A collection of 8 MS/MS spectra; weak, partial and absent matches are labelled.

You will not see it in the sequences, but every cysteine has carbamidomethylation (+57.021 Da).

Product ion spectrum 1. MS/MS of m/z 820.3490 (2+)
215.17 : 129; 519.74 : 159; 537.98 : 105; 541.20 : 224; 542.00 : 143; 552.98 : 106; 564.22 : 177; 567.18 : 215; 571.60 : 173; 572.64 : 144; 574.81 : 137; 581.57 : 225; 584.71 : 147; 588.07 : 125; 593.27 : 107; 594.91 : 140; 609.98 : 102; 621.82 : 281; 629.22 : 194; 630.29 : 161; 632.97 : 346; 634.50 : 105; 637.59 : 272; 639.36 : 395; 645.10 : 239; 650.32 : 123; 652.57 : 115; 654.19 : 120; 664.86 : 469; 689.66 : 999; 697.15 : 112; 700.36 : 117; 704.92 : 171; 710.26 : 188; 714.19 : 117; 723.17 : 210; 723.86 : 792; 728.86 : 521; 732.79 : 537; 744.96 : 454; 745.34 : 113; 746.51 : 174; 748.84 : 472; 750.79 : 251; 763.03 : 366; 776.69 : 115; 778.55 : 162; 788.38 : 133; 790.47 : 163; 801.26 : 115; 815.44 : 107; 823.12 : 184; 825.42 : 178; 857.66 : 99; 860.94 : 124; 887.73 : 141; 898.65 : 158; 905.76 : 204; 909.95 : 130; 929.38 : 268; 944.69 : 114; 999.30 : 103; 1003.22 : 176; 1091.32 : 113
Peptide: not identified

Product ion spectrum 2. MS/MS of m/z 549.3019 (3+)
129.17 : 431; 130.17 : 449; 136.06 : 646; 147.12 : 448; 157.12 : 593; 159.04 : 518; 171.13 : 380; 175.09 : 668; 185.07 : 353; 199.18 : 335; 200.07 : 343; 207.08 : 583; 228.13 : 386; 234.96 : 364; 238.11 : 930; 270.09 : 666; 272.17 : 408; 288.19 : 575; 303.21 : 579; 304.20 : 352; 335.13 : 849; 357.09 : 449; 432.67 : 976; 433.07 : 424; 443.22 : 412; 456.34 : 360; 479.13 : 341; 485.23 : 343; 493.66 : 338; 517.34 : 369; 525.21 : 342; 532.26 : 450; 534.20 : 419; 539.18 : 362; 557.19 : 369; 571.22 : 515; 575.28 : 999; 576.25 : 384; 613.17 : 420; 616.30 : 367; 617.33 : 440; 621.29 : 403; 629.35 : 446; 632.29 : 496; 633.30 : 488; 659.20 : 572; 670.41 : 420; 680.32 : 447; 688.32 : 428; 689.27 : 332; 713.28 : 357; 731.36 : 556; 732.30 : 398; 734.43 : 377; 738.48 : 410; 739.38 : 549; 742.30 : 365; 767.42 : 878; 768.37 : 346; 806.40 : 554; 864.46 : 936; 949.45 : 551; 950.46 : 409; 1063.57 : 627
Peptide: STVAVNVAVALAQM(ox)GAK (unlikely, 35%); (ac)-NNIATILETKM(ox)ALR (unlikely, 15%); anything else (possible, 50%)
Peak assignments, assuming the first:
y1	147.12
y6	621.29
y7	734.43
y14++	680.32
b3	288.19
b8	742.30
b13++	613.17

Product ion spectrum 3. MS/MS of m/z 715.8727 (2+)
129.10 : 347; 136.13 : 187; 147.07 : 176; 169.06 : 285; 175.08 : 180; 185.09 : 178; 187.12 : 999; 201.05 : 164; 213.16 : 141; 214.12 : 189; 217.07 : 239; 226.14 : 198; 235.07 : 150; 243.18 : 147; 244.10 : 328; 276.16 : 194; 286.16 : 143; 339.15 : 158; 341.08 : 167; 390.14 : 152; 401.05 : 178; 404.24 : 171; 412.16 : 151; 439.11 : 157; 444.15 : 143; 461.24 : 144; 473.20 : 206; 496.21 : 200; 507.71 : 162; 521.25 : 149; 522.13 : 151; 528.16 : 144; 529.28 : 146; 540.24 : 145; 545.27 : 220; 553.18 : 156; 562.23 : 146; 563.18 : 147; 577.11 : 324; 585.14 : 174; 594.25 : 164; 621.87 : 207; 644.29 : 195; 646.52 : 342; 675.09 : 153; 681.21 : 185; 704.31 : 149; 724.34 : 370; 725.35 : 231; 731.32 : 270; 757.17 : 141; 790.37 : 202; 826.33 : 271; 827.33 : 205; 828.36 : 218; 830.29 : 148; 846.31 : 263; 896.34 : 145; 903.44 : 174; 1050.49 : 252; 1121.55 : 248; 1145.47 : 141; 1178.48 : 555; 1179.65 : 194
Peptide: EGQETIEVGLLDK (possible, 50%); PDPAPYKLCLEK (unlikely, 5%); anything else (possible, 45%)
Peak assignments, assuming the first:
y1	147.07
y6	644.29
b2	187.12
b4	444.15
y1-H2O	129.10
y2-H2O	244.10
b2-H2O	169.06
b5-NH3	528.16
y5 or b5	545.27

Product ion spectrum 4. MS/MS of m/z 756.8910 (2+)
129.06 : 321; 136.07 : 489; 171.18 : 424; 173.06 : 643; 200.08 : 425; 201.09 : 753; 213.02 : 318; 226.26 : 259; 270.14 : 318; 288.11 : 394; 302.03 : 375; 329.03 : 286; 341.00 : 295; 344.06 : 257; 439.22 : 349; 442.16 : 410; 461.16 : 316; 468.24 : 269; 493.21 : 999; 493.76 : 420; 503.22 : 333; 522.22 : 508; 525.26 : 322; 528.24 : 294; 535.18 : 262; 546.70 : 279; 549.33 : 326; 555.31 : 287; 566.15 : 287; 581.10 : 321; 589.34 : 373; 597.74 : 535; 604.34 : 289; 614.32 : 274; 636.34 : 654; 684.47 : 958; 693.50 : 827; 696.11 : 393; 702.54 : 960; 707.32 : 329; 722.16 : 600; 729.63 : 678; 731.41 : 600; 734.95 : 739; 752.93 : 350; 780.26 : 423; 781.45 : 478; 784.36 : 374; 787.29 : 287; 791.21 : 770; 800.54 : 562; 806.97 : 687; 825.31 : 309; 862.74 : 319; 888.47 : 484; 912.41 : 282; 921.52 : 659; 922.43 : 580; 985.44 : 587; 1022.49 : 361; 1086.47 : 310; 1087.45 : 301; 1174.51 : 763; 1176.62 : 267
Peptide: LTPDTPPIQM(ox)LDR (possible, 40%); anything else (possible, 60%)
Peak assignments:
y6	791.21
y7	888.47
y8	985.44
y8++	493.21
y9	1086.47
b5	528.24
b7	722.16

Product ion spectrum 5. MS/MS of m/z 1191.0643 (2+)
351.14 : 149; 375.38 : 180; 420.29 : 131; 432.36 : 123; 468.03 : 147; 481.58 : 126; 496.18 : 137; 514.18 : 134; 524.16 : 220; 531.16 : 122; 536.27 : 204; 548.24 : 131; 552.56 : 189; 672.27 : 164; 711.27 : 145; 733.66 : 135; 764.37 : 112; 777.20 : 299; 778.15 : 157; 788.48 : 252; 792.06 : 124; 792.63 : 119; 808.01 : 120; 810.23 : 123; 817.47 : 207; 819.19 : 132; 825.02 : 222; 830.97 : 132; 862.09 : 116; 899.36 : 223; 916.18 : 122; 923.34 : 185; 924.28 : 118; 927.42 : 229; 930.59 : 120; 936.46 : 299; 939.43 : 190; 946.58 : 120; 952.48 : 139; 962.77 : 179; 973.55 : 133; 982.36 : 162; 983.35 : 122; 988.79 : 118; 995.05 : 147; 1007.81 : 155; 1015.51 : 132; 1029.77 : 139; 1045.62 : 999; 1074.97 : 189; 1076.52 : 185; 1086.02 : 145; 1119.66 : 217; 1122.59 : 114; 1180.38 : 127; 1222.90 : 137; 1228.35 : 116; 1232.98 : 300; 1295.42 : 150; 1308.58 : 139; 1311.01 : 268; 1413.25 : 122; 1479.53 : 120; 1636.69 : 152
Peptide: unidentified

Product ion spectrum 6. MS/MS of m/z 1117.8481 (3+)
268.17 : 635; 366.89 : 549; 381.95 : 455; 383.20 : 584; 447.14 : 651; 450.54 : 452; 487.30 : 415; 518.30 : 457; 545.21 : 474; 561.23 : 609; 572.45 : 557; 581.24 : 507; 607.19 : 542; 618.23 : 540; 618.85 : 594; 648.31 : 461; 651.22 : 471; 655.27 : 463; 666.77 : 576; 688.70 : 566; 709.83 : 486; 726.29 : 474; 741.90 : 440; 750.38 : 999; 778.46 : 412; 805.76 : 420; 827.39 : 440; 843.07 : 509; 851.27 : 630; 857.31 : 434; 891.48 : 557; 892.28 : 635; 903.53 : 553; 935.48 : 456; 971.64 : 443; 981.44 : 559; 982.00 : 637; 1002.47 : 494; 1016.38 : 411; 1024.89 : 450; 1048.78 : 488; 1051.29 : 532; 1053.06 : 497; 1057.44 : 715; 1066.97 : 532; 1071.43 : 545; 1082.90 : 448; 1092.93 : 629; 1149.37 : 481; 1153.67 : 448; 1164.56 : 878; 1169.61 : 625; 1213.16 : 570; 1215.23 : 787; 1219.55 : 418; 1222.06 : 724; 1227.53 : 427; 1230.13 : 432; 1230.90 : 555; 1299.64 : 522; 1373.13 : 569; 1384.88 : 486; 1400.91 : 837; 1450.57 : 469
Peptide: not identified

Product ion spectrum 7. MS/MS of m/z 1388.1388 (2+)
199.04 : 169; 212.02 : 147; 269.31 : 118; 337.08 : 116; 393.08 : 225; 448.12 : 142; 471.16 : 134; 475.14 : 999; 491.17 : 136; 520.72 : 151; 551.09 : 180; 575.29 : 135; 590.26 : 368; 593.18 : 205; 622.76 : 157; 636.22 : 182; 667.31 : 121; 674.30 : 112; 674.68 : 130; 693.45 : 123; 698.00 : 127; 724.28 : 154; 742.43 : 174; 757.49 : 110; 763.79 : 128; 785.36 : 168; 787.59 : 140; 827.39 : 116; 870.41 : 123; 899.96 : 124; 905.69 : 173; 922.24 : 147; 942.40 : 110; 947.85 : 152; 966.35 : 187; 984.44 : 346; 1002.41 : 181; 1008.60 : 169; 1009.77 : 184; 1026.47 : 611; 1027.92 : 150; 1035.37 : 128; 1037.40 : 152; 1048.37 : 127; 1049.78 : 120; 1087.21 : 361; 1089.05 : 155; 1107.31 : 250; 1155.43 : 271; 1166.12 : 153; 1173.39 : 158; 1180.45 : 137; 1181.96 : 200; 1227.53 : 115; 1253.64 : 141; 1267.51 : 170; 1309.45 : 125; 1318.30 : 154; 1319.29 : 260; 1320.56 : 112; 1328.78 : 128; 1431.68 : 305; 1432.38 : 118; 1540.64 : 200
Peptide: unassigned

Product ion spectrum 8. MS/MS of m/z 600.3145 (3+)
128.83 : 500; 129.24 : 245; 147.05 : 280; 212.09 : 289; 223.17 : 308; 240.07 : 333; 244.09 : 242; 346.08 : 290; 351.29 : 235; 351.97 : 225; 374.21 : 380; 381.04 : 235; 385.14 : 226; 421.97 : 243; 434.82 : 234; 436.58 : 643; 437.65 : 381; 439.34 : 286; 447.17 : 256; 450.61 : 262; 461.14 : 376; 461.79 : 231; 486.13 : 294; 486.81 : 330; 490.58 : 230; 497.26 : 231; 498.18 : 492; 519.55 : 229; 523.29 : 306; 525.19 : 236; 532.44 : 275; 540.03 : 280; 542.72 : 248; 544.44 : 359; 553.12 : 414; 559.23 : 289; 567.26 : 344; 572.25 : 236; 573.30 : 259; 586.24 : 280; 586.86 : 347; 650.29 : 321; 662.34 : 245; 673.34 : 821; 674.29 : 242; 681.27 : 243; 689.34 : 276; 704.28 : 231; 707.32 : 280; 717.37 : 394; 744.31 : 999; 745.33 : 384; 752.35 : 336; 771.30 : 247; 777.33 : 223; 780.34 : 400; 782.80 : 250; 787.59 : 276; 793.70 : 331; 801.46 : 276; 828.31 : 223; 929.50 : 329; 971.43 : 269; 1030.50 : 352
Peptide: EQENTIIVKPQEQSR (likely, 80%); anything else (unlikely, 20%)
Peak assignments:
y6	744.31
y7++	436.58
y8	971.43
y8++	486.13
y9++	542.72
y11++	650.29
y12++	707.32
y13++	771.30
b7	828.31
y2-H2O	244.09
b2-H2O	240.07
y6 isotope	745.33

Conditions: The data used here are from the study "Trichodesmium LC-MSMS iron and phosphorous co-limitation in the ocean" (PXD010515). This one is from Trichodesmium erythraeum IMS101. Recorded for this sample: strain: IMS101. Digestion enzyme: trypsin. Mass spectrometer: Orbitrap Fusion. Low-resolution MS/MS; allow 0.5 m/z on fragment masses.